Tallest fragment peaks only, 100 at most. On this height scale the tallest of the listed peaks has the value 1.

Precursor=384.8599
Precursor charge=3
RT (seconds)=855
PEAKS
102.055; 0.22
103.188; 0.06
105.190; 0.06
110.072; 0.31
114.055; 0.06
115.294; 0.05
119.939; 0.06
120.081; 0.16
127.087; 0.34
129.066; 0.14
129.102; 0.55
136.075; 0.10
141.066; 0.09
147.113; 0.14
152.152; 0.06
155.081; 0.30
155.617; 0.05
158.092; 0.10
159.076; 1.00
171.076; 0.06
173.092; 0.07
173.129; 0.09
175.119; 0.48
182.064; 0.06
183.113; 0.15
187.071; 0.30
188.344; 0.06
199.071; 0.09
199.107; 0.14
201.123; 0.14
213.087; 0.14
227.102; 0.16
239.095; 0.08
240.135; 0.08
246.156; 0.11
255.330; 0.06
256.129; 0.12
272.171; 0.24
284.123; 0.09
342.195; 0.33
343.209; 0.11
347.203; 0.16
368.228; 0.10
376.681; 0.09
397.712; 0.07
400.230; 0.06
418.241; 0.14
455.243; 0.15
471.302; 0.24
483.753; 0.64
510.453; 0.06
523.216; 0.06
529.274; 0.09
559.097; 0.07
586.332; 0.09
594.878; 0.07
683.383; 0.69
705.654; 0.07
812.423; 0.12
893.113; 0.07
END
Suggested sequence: DAGPEPDKAPR, confident
Chemical formula: C48H77N15O18; Mass error: +0.7 ppm; Source protein: Diacylglycerol kinase zeta (DGKZ, Q13574); Residues: 28-38; Protein's organism: Homo sapiens; Order not fixed by the main ion series: D1-A2
Peak assignments:
102.055,imm(E)
127.087,internal GP-CO
129.066,internal AG
155.081,internal GP
158.092,y1-NH3
159.076,a2
175.119,y1
187.071,b2
199.107,internal PE-CO
213.087,internal PD
227.102,internal PE
272.171,y2
284.123,internal GPE
342.195,y6^2
343.209,y3
397.712,y7-H2O^2
455.243,y8^2
471.302,y4
483.753,y9^2
586.332,y5
683.383,y6
812.423,y7

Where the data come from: The biological material was derived from Homo sapiens. Sample details: material: brain; extract: sarkosyl-insoluble fraction; clinical group: Parkinson's disease; method: label-free LC-MS/MS, Q Exactive Plus. The digesting enzyme was trypsin. The fragmentation method was HCD.